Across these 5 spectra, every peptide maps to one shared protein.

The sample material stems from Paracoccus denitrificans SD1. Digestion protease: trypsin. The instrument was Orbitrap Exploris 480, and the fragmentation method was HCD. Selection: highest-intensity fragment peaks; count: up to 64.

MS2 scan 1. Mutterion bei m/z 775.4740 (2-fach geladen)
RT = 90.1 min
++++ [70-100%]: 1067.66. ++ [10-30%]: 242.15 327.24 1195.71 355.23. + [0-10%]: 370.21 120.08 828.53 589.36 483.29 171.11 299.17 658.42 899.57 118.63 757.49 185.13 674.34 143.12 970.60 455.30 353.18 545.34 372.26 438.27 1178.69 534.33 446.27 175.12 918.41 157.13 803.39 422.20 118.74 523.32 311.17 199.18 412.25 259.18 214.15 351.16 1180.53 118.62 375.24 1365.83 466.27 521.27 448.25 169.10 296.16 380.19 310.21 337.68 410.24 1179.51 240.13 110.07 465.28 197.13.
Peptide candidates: {"LAGLQPAAAVLVATVR": 0.99}
Ion assignments: 143.12 is internal GL-CO | 157.13 is a2 | 169.10 is internal PA | 171.11 is internal GL | 175.12 is y1 | 185.13 is b2 | 214.15 is a3 | 240.13 is internal PAA | 242.15 is b3 | 299.17 is internal GLQ | 311.17 is internal PAAA | 327.24 is a4 | 355.23 is b4 | 370.21 is internal AGLQ | 375.24 is y3 | 410.24 is internal LQPA | 446.27 is y4 | 455.30 is a5 | 465.28 is b5-H2O | 466.27 is b5-NH3 | 483.29 is b5 | 523.32 is internal PAAAVL | 534.33 is y11^2 | 545.34 is y5 | 589.36 is y12-H2O^2 | 658.42 is y6 | 757.49 is y7 | 828.53 is y8 | 899.57 is y9 | 970.60 is y10 | 1067.66 is y11 | 1178.69 is y12-NH3 | 1195.71 is y12
Probably mixed in: IIQDQLSVFVNFDEPETATR [z=3] - 448.25 is y4 | 674.34 is y6 | 803.39 is y7 | 918.41 is y8

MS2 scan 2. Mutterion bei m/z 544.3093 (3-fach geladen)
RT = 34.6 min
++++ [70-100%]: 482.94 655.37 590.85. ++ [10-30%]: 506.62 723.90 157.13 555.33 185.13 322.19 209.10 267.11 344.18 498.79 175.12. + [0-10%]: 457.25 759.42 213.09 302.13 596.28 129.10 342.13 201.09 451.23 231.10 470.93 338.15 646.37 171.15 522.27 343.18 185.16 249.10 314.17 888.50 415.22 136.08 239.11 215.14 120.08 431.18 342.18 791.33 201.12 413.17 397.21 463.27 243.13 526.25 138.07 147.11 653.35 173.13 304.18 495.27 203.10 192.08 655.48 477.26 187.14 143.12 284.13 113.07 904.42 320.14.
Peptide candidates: {"IAHEAIAALAGRPQGR": 0.99}
Ion assignments: 157.13 is a2 | 175.12 is y1 | 185.13 is b2 | 201.09 is internal EA | 209.10 is internal AH | 239.11 is internal HE-CO | 249.10 is internal HE-H2O | 267.11 is internal HE | 304.18 is b3-H2O | 314.17 is internal EAI | 320.14 is internal AHE-H2O | 322.19 is b3 | 338.15 is internal AHE | 451.23 is b4 | 457.25 is y4 | 463.27 is y9^2 | 482.94 is y14^3 | 498.79 is y10^2 | 506.62 is y15^3 | 522.27 is b5 | 555.33 is y11^2 | 590.85 is y12^2 | 646.37 is y13-H2O^2 | 653.35 is y6-NH3 | 655.37 is y13^2 | 723.90 is y14^2 | 759.42 is y15^2

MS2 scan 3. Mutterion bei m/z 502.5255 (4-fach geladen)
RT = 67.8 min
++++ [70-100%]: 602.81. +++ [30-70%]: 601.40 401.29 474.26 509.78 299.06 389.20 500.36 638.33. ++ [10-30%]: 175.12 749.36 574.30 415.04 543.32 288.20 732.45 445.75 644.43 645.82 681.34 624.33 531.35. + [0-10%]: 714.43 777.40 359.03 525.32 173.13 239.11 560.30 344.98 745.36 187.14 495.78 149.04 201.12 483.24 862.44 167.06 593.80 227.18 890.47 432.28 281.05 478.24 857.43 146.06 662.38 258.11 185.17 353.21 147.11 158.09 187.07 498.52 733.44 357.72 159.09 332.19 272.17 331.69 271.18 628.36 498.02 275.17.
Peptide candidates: {"RPVTAHDLGAEGAMTVLLR": 0.99}
Ion assignments: 158.09 is y1-NH3 | 173.13 is internal VT-CO | 175.12 is y1 | 187.07 is internal EG | 201.12 is internal VT | 227.18 is internal LL | 258.11 is internal GAE | 271.18 is y2-NH3 | 288.20 is y2 | 331.69 is b6^2 | 357.72 is y6-H2O^2 | 389.20 is b7^2 | 401.29 is y3 | 445.75 is b8^2 | 474.26 is b9^2 | 498.02 is precursor-H2O^4 | 500.36 is y4 | 509.78 is b10^2 | 525.32 is b5 | 574.30 is b11^2 | 593.80 is b12-H2O^2 | 601.40 is y5 | 602.81 is b12^2 | 638.33 is b13^2 | 662.38 is b6 | 714.43 is y6-H2O | 732.45 is y6 | 745.36 is b15-H2O^2 | 777.40 is b7

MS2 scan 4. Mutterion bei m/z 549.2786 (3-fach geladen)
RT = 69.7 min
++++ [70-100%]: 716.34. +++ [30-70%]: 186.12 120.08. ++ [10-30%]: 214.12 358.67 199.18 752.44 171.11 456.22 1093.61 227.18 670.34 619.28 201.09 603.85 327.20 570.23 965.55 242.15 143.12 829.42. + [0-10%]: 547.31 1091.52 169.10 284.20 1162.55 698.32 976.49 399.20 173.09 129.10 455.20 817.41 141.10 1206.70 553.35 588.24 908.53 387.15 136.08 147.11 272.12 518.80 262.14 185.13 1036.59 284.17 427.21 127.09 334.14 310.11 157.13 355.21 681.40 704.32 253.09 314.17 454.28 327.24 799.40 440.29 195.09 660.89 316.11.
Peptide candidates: {"LGLAEADFLPYGHDK": 0.99}
Ion assignments: 120.08 is F immonium | 129.10 is y1-H2O | 136.08 is Y immonium | 143.12 is a2 | 147.11 is y1 | 157.13 is internal LA-CO | 171.11 is b2 | 173.09 is internal AE-CO | 185.13 is internal LA | 195.09 is internal GH | 201.09 is internal AE | 242.15 is internal GLA | 253.09 is internal HD | 262.14 is y2 | 272.12 is internal AEA | 284.20 is b3 | 310.11 is internal GHD | 316.11 is internal EAD | 334.14 is internal ADF | 358.67 is y6^2 | 387.15 is internal AEAD | 399.20 is y3 | 455.20 is internal PYGH | 456.22 is y4 | 570.23 is internal PYGHD | 619.28 is y5 | 670.34 is b7 | 698.32 is y6-H2O | 716.34 is y6 | 799.40 is b8-H2O | 817.41 is b8 | 829.42 is y7 | 976.49 is y8 | 1091.52 is y9 | 1162.55 is y10
Probably mixed in: NVLIIGAGGVAQVVAHK [z=3] - 214.12 is b2 | 284.17 is y2 | 327.20 is b3 | 355.21 is y3 | 440.29 is b4 | 454.28 is y4 | 553.35 is y5 | 681.40 is y6 | 752.44 is y7 | 908.53 is y9 | 965.55 is y10 | 1036.59 is y11 | 1093.61 is y12 | 1206.70 is y13

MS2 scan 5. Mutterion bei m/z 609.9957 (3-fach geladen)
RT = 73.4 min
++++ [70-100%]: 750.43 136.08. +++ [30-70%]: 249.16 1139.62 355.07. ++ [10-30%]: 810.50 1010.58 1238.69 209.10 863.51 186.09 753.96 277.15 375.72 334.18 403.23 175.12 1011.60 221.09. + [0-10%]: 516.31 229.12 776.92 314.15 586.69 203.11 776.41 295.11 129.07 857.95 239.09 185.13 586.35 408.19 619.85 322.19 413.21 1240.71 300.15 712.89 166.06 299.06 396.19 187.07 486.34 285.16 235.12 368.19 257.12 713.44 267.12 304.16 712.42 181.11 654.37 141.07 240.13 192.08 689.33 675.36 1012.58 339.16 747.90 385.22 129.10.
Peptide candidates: {"IYGAGQVEFLPHIVER": 0.99}
Ion assignments: 129.07 is internal GA | 136.08 is Y immonium | 175.12 is y1 | 186.09 is internal GQ | 221.09 is internal YG | 229.12 is internal VE | 235.12 is internal PH | 249.16 is a2 | 257.12 is internal AGQ | 277.15 is b2 | 285.16 is internal GQV | 304.16 is y2 | 314.15 is internal GAGQ | 334.18 is b3 | 375.72 is y6^2 | 385.22 is y3-H2O | 403.23 is y3 | 516.31 is y4 | 619.85 is y10^2 | 675.36 is y11-NH3^2 | 747.90 is y13^2 | 750.43 is y6 | 776.41 is y14^2 | 857.95 is y15^2 | 863.51 is y7 | 1010.58 is y8 | 1139.62 is y9 | 1238.69 is y10

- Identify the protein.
  Formate--tetrahydrofolate ligase (fhs1, A1B1M8).

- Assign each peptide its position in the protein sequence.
  LGLAEADFLPYGHDK (23-37), IAHEAIAALAGRPQGR (40-55), RPVTAHDLGAEGAMTVLLR (231-249), LAGLQPAAAVLVATVR (317-332), IYGAGQVEFLPHIVER (454-469).

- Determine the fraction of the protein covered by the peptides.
  Of 555 residues, they cover 82 (15%).